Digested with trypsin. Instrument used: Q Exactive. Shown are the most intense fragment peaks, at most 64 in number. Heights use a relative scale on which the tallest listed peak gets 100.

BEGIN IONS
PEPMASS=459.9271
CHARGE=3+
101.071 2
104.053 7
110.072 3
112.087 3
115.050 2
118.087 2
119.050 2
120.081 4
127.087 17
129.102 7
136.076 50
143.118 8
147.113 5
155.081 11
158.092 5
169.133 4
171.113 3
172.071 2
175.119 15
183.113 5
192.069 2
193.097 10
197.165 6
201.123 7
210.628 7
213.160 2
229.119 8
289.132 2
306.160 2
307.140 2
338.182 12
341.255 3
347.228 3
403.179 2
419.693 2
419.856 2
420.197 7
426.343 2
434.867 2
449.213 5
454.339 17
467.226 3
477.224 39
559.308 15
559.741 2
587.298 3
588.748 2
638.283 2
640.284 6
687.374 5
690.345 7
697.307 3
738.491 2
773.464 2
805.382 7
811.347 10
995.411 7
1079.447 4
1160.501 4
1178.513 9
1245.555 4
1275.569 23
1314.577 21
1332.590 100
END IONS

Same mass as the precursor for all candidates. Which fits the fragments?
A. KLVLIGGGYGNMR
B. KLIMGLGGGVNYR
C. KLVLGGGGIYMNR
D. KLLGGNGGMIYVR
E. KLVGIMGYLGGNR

Option: A; peptide: KLVLIGGGYGNMR. Matched b and y ions per candidate: 10 for A, 2 for B, 4 for C, 1 for D and 2 for E.

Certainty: 99%
Fragment annotation:
y1: 175.119
y2: 306.160
y3: 420.197
y4: 477.224
y5: 640.284
y6: 697.307
y8: 811.347
b3: 341.255
b4: 454.339
b8: 738.491
y1-NH3: 158.092
y2-NH3: 289.132
y3-NH3: 403.179
a4: 426.343
int GGG: 172.071
imm. M: 104.053
imm. R-NH3: 112.087
imm. Y: 136.076